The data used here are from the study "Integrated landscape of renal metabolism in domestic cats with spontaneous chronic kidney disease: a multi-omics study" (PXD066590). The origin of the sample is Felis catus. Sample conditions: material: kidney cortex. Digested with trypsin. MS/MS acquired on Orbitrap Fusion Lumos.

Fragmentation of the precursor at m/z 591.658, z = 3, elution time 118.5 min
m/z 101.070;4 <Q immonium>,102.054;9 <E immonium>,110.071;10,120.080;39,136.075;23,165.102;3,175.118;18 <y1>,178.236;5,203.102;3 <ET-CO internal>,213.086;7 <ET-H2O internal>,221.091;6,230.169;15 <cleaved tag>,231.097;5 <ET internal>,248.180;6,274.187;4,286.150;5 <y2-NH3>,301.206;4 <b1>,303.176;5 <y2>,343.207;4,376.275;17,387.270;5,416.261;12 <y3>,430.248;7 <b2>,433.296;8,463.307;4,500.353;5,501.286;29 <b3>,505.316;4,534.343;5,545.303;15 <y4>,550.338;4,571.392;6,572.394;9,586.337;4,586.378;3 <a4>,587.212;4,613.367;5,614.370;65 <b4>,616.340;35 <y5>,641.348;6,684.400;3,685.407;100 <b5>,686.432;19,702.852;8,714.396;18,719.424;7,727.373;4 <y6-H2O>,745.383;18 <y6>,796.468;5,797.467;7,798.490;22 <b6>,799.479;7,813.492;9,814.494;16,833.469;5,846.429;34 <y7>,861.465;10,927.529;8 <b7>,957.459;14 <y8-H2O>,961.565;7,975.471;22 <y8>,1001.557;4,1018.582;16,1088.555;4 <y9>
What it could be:
1. [+229.1629]-AEALAIETEAELQR [99%]
Chemical formula: C73[13C]4H130N19[15N]O27 | Theoretical neutral mass: 1771.9519 Da | Share of listed intensity explained: 59% | Neutral mass: 1771.952 Da